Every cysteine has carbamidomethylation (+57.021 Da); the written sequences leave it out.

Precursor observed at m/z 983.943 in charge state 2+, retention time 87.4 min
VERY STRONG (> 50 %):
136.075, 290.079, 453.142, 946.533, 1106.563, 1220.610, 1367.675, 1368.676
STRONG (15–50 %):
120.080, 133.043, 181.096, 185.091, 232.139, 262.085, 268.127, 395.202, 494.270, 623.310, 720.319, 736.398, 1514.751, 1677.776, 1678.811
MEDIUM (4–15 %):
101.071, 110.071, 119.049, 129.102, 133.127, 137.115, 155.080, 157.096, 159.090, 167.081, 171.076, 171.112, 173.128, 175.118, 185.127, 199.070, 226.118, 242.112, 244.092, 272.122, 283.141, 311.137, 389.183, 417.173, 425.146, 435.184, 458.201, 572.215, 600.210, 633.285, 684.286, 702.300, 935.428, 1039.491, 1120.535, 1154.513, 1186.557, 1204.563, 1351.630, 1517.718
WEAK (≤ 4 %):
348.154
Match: CEYFFNCPIIEVYGR - 99%
Mods: only the fixed ones | Formula: C90H127N21O25S2 | Calculated monoisotopic mass: 1965.8753 Da | Matched intensity: 73% | Protein: ATP-dependent RNA helicase A (DHX9, Q08211) | Protein's organism: Homo sapiens | Order not shown by the fragments: C1-E2, P8-I9
Assigned peaks:
120.080: immonium F
133.043: a1
136.075: immonium Y
175.118: y1
232.139: y2
262.085: a2
283.141: YF-CO internal
290.079: b2
311.137: YF internal
395.202: y3
425.146: a3
453.142: b3
494.270: y4
572.215: a4
600.210: b4
623.310: y5
736.398: y6
946.533: y8
1106.563: y9
1220.610: y10
1367.675: y11
1368.676: y11+i
1514.751: y12

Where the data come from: Sample origin: Homo sapiens. Sample details: extract: whole proteome; method: triplex SILAC (light/medium/heavy), basic reversed-phase fractionation, Q Exactive; silac mix: light lenalidomide 1 uM, medium lenalidomide 10 uM, heavy DMSO; fraction: 18. Fragmentation used: HCD.